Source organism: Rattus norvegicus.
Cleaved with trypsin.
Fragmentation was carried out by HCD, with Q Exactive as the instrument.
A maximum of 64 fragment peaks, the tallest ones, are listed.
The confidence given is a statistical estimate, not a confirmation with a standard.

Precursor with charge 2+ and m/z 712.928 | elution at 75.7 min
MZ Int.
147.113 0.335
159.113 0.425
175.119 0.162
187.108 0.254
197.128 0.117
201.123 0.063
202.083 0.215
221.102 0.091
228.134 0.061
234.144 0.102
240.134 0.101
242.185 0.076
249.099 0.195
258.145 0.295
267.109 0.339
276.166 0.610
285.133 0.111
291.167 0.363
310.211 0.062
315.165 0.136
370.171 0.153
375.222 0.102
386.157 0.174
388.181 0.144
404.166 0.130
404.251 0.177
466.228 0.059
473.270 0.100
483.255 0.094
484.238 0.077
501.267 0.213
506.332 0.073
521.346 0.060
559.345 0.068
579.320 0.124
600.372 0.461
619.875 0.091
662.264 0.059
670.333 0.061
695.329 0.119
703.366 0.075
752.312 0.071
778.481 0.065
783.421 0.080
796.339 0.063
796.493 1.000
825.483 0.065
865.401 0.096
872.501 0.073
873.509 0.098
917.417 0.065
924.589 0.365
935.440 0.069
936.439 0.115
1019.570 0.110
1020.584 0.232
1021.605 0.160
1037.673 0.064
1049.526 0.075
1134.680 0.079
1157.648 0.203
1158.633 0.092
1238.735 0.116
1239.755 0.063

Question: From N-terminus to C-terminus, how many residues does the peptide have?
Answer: Number of residues: 14.

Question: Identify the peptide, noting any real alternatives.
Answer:
1) SVSNLKPVPVIGSK | 0.99

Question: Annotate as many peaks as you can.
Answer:
  147.113 y1
  159.113 a2
  187.108 b2
  197.128 int PV
  202.083 int SN
  228.134 int NL
  234.144 y2
  240.134 int IGS-H2O
  242.185 int LK
  258.145 int IGS
  291.167 y3
  310.211 int PVI
  315.165 int SNL
  370.171 b4-H2O
  388.181 b4
  404.251 y4
  473.270 a5
  483.255 b5-H2O
  484.238 b5-NH3
  501.267 b5
  506.332 int PVPVI
  600.372 y6
  619.875 y12(2+)
  778.481 y8-H2O
  796.493 y8
  825.483 b8
  924.589 y9
  1021.605 b10
  1037.673 y10
  1134.680 b11
Probable second peptide in the scan: EHHFEAIALVEK [z=2] - b2 267.109, y3 375.222, b3 404.166, y5 559.345, b8 935.440, y9 1019.570